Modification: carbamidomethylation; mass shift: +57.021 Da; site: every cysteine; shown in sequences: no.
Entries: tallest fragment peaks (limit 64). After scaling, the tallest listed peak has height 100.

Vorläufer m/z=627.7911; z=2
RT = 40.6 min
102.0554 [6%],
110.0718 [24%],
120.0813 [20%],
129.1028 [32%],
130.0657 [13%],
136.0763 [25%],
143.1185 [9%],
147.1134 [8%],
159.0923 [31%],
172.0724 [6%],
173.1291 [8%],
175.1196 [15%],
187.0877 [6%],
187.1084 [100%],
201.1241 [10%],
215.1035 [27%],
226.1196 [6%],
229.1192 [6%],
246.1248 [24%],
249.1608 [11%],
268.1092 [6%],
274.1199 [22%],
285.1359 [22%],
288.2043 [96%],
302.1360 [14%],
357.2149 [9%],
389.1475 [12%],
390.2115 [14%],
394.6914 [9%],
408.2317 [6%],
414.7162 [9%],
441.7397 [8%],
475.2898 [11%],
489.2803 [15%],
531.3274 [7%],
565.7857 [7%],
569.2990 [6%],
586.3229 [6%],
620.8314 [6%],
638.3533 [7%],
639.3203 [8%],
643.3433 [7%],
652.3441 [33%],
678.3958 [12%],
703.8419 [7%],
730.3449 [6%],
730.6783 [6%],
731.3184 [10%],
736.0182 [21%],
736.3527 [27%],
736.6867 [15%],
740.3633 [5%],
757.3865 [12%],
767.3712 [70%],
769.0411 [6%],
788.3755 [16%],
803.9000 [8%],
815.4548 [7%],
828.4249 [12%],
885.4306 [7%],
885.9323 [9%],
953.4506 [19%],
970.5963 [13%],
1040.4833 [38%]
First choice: DVSWDYVNTR
How sure: 99%
Elemental formula: C55H79N15O19
Monoisotopic mass: 1253.5677 Da
Explained intensity: 39%
Bonds covered: 7 of 9
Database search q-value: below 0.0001
Neutral mass: 1253.568 Da
Residues whose order the peaks leave open: D1-V2, N8-T9
Ion assignments:
102.0554 [6%] (?),
110.0718 [24%] (?),
120.0813 [20%] (?),
129.1028 [32%] (?),
130.0657 [13%] (?),
136.0763 [25%] (imm. Y),
143.1185 [9%] (?),
147.1134 [8%] (?),
159.0923 [31%] (imm. W),
172.0724 [6%] (?),
173.1291 [8%] (?),
175.1196 [15%] (y1),
187.0877 [6%] (?),
187.1084 [100%] (a2),
201.1241 [10%] (?),
215.1035 [27%] (b2),
226.1196 [6%] (?),
229.1192 [6%] (?),
246.1248 [24%] (?),
249.1608 [11%] (?),
268.1092 [6%] (?),
274.1199 [22%] (?),
285.1359 [22%] (?),
288.2043 [96%] (?),
302.1360 [14%] (b3),
357.2149 [9%] (?),
389.1475 [12%] (int. SWD),
390.2115 [14%] (y3),
394.6914 [9%] (?),
408.2317 [6%] (?),
414.7162 [9%] (?),
441.7397 [8%] (?),
475.2898 [11%] (?),
489.2803 [15%] (y4),
531.3274 [7%] (?),
565.7857 [7%] (?),
569.2990 [6%] (?),
586.3229 [6%] (?),
620.8314 [6%] (?),
638.3533 [7%] (?),
639.3203 [8%] (?),
643.3433 [7%] (?),
652.3441 [33%] (y5),
678.3958 [12%] (?),
703.8419 [7%] (?),
730.3449 [6%] (?),
730.6783 [6%] (?),
731.3184 [10%] (?),
736.0182 [21%] (?),
736.3527 [27%] (?),
736.6867 [15%] (?),
740.3633 [5%] (?),
757.3865 [12%] (?),
767.3712 [70%] (y6),
769.0411 [6%] (?),
788.3755 [16%] (?),
803.9000 [8%] (?),
815.4548 [7%] (?),
828.4249 [12%] (?),
885.4306 [7%] (?),
885.9323 [9%] (?),
953.4506 [19%] (y7),
970.5963 [13%] (?),
1040.4833 [38%] (y8)

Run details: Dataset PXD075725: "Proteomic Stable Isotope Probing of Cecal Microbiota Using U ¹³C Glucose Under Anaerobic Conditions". Experimental condition: organism: mouse cecal microbiota; treatment: 100% U-13C glucose labelling; medium: deoxygenated M9 medium with 0.3 g/L sodium thioglycolate; setting: anaerobic incubation. Digested with trypsin. Run on Orbitrap Fusion Lumos, fragmented with HCD.